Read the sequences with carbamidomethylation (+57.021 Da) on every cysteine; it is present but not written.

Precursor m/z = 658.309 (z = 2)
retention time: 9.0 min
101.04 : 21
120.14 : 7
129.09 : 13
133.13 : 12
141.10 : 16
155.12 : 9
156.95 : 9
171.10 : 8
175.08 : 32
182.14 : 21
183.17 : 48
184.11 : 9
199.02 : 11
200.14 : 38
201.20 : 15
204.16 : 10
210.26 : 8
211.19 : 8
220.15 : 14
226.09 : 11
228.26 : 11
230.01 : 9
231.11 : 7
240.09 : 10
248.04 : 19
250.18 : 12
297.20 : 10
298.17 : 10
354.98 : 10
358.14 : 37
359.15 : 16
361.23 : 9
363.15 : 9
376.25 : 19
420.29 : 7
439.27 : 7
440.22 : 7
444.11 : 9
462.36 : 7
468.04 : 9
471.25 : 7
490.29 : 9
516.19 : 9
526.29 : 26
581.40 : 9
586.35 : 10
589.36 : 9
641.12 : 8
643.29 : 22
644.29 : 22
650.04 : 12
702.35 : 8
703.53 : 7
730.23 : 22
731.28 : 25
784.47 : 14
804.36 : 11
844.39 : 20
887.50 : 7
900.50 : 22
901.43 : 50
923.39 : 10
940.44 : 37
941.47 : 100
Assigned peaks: 120.14 [immonium F], 175.08 [y1], 230.01 [b2-H2O], 248.04 [b2], 358.14 [b3-H2O], 439.27 [y3], 586.35 [y4], 643.29 [y5], 730.23 [y6 or b7], 923.39 [y8-NH3], 940.44 [y8]
Proposed peptides: {"CSQPLSGFYTR": "99%"}
Modifications: only the fixed ones; Molecular formula: C57H86N16O18S; Explained intensity: 21%; Measured neutral mass: 1314.603 Da

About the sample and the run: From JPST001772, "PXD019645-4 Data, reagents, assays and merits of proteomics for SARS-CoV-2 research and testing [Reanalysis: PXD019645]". Proteolysis: trypsin. Data were collected on Orbitrap Fusion Lumos. Fragment masses are of low resolution, good to about 0.5 m/z.